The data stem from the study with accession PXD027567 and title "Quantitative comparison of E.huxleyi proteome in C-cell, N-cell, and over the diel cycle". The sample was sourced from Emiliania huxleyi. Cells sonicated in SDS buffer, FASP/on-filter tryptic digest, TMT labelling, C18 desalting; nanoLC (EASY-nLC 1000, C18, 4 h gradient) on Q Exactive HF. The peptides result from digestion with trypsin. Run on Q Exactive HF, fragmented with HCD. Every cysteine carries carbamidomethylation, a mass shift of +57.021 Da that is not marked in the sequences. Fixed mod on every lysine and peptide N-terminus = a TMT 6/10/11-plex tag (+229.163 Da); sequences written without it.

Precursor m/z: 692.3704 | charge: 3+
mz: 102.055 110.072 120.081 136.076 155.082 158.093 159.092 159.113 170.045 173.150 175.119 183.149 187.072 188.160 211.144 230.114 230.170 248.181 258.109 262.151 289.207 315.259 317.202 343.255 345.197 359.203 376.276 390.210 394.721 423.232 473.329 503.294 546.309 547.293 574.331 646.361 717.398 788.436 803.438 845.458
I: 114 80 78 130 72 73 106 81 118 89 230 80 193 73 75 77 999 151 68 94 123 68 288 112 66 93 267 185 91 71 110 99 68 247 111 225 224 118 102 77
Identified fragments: 102.055 = immonium E, 158.093 = y1-17, 175.119 = y1, 230.170 = cleaved tag, 258.109 = int AGE, 262.151 = y2, 390.210 = y4, 503.294 = y5, 547.293 = b3, 574.331 = y6, 646.361 = b4, 717.398 = b5, 788.436 = b6, 803.438 = y8, 845.458 = b7
Call: TTDVAAGEAGGITQAIGASR
Confidence in the match: high, 99%
Also possible: none
PTMs: only the fixed ones | Mass error: +1.7 ppm | Cleavages seen: 11 of 19 | Measured neutral mass: 2074.089 Da